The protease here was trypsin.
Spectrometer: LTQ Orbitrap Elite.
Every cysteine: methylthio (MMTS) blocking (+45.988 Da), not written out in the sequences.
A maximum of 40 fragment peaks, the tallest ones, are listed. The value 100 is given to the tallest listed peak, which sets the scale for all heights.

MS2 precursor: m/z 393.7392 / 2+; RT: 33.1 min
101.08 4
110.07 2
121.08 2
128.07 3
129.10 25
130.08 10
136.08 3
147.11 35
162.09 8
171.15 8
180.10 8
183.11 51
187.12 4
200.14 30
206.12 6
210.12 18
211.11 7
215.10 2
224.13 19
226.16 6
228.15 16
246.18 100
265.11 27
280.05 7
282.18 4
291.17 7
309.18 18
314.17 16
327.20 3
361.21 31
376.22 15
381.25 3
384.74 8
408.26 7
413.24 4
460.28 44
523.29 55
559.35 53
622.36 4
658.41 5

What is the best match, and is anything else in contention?
QVVVDVK (prob. 0.99)

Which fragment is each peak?
y2 (246.18), b5-H2O (523.29), y5 (559.35), y4 (460.28), y1 (147.11), y3 (361.21), a2 (200.14), y1-H2O (129.10), b2-H2O (210.12), internal VVD (314.17), y1-NH3 (130.08), p-H2O^2+ (384.74), b2-NH3 (211.11), b4-H2O (408.26), y6 (658.41), b6-H2O (622.36), internal VVVD (413.24), b3 (327.20), internal VD (215.10)

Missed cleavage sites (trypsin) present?
Missed sites: 0.

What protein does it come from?
H-type lectin domain-containing protein (POCTA_138.1.T0940066, A0A8S1WJM2, Paramecium octaurelia), residues 46 to 52; number of other genes with the same peptide: 5.

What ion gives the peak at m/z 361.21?
m/z 361.21 is labelled y3, which refers to the last 3 residues (DVK), charge 1+.

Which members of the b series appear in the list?
b3.